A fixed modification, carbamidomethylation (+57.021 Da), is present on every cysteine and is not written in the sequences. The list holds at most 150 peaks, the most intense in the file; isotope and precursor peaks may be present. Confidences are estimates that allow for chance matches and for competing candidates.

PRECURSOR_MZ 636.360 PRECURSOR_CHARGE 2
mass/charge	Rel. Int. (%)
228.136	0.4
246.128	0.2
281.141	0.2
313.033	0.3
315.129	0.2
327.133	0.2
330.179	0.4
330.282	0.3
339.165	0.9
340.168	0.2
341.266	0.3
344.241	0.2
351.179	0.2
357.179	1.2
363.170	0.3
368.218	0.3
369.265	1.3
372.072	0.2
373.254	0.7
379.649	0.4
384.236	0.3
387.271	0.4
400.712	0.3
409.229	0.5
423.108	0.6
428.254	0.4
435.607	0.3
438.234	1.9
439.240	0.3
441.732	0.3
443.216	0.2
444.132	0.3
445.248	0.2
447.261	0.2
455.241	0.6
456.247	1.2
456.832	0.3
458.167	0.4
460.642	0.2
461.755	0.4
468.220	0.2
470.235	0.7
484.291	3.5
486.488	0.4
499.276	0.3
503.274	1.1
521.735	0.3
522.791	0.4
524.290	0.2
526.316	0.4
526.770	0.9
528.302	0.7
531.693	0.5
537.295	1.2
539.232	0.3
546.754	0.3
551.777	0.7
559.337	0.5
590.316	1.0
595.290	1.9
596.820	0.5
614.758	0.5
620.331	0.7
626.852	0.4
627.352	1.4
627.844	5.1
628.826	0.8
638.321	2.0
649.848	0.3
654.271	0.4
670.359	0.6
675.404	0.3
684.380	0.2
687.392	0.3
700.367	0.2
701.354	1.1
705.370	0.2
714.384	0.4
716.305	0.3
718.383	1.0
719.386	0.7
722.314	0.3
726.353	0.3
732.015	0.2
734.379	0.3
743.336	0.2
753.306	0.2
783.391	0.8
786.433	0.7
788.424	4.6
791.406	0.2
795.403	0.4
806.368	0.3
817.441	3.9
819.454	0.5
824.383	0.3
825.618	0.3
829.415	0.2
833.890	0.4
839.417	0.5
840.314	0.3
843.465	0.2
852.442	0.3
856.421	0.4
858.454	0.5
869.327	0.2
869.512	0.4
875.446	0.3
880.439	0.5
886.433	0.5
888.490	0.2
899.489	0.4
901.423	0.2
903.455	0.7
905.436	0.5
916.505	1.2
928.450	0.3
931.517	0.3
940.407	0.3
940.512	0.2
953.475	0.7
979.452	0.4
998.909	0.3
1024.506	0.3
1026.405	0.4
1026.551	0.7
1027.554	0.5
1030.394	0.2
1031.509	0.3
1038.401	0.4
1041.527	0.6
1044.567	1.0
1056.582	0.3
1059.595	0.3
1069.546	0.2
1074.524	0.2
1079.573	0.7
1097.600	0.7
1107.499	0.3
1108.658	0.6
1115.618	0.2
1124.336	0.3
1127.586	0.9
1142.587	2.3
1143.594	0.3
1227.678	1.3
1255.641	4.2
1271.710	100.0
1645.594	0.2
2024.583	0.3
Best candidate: RVLN(+0.98)TEANVVR
Est. probability: 30%
Runners-up: DRLVPGPVFGSK (10%); something unlisted (60%)
Neutral mass: 1270.705 Da
Fragment matches under the best match: 341.266 [a3], 369.265 [b3], 373.254 [y3], 484.291 [b4], 627.352 [p-H2O++], 627.844 [p-NH3++], 670.359 [y6-NH3], 687.392 [y6], 714.384 [b6], 788.424 [y7], 886.433 [y8-NH3], 903.455 [y8], 1079.573 [b10-H2O], 1097.600 [b10], 1115.618 [y10], 1271.710 [p]

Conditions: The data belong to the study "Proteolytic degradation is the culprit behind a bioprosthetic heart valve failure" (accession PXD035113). Sample from Homo sapiens. Digestion enzyme: trypsin. Instrument | maXis.